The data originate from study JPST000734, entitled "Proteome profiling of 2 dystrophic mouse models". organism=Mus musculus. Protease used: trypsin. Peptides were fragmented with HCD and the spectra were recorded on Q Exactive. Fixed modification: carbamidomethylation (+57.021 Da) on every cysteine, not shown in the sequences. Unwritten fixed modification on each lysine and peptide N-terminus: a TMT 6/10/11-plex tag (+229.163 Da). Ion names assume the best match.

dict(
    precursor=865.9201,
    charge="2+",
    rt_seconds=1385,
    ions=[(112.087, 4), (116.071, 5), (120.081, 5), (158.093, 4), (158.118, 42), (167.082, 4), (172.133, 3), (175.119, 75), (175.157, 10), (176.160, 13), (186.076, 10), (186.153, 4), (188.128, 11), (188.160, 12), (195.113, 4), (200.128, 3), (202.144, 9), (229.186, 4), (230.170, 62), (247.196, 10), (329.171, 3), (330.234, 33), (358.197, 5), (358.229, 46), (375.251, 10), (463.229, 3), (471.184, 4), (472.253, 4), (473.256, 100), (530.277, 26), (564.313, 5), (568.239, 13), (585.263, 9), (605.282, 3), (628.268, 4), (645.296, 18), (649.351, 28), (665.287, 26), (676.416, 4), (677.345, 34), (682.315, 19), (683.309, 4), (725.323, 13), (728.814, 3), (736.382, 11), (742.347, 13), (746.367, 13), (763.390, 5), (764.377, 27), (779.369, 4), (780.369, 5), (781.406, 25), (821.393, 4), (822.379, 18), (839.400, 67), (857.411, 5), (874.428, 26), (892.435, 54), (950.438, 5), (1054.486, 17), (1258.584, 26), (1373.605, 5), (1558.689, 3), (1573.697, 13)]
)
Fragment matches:
  175.119 y1
  645.296 y6
  742.347 y7
  839.400 y8
  1054.486 y10
  1258.584 y12
  1373.605 y13
  358.229 b1
  473.256 b2
  530.277 b3
  677.345 b4
  764.377 b5
  892.435 b6
  158.093 y1-NH3
  628.268 y6-NH3
  725.323 y7-NH3
  821.393 y8-H2O
  822.379 y8-NH3
  950.438 y9-NH3
  746.367 b5-H2O
  874.428 b6-H2O
  330.234 a1
  649.351 a4
  736.382 a5
  857.411 prec-NH3^2
  195.113 int PP
  463.229 int PPPGN
  471.184 int PGNSD
  568.239 int PPGNSD
  112.087 imm. R-NH3
  120.081 imm. F
  230.170 intact tag
Suggested sequence: QDGFSQPPPGNSDR
Estimated confidence: 99%
Lower-ranked matches: -
Theoretical neutral mass: 1729.8223 Da
Intensity explained: 73%
Protein's organism: Mus musculus